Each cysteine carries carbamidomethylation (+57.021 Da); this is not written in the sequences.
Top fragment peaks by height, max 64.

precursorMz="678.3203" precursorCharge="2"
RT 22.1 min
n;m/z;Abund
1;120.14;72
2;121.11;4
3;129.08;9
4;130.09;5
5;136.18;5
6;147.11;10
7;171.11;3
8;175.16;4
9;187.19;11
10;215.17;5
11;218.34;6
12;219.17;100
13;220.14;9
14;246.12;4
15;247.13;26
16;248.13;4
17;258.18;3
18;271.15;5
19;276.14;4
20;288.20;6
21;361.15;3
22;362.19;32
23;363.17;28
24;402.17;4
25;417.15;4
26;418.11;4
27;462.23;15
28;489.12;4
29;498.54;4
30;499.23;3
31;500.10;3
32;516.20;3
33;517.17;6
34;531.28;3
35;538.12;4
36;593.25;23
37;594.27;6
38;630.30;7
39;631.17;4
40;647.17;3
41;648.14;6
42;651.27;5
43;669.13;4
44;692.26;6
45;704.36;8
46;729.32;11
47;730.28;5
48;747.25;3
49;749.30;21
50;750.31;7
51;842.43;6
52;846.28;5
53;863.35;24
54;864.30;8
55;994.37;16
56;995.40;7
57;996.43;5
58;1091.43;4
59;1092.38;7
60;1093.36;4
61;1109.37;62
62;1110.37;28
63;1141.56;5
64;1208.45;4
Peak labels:
* 147.11 = y1
* 276.14 = y2
* 363.17 = y3
* 462.23 = y4
* 593.25 = y5
* 692.26 = y6
* 749.30 = y7
* 863.35 = y8
* 994.37 = y9
* 1109.37 = y10
* 1208.45 = y11
* 247.13 = b2
* 362.19 = b3
* 129.08 = y1-H2O
* 258.18 = y2-H2O
* 846.28 = y8-NH3
* 1091.43 = y10-H2O
* 1092.38 = y10-NH3
* 647.17 = b6-NH3
* 219.17 = a2
* 594.27 = y5 isotope
* 750.31 = y7 isotope
* 864.30 = y8 isotope
* 995.40 = y9 isotope
* 1093.36 = y10-NH3 isotope
* 1110.37 = y10 isotope
Leading candidate: FVDMNGVMVSEK
Confidence in the match: 99%
Error: -0.0 ppm | Protein match: Nuclear nucleic acid-binding protein C1D (Rrp47, Q9VXL4) | Protein positions: 137-148 | Protein's organism: Drosophila melanogaster

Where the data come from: The study covers Drosophila melanogaster and Homo sapiens. Experimental condition: strain: S2. The protein sample was treated with trypsin for digestion. Tandem mass spectra were obtained on Orbitrap Fusion. MS2 resolution: low (0.5 m/z tolerance).